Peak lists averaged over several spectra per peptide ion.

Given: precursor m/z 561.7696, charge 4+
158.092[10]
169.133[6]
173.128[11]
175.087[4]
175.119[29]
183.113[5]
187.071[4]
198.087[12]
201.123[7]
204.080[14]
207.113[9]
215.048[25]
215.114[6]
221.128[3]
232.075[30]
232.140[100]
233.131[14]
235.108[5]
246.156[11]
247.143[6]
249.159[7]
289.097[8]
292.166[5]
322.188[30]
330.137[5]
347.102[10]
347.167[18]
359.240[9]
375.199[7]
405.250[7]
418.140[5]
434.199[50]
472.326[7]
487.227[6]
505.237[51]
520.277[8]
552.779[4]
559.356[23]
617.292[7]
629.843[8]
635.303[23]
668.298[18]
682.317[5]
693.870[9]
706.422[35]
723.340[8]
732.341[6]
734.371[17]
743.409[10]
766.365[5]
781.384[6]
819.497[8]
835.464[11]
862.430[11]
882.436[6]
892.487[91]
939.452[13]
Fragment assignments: y1-NH3 158.09, y1 175.12, internal EG 187.07, internal YA-CO 207.11, y2-NH3 215.11, y2 232.14, internal YA 235.11, internal VF 247.14, b2 292.17, y3-NH3 330.14, y3 347.17, b3 405.25, y4 434.20, y5-H2O 487.23, y5 505.24, b4 520.28, b5-H2O 617.29, b5 635.30, y6 668.30, y13^2 682.32, b13-H2O^2 723.34, b13^2 732.34, b6 734.37, y7 781.38, y8 882.44, y9 939.45
Putative peptide: KYIDDVFTEGHGTLYASDGR - 99%
PTMs: none
Chemical formula: C99H146N26O34
Monoisotopic mass: 2243.0495 Da
Protein: NADPH:quinone oxidoreductase MdaB (mdaB, P0AEY5)
Taxon: Escherichia coli
Order taken from the database: K1-Y2, T8-H11

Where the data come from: Organism of origin: Escherichia coli. Acquired with HCD fragmentation.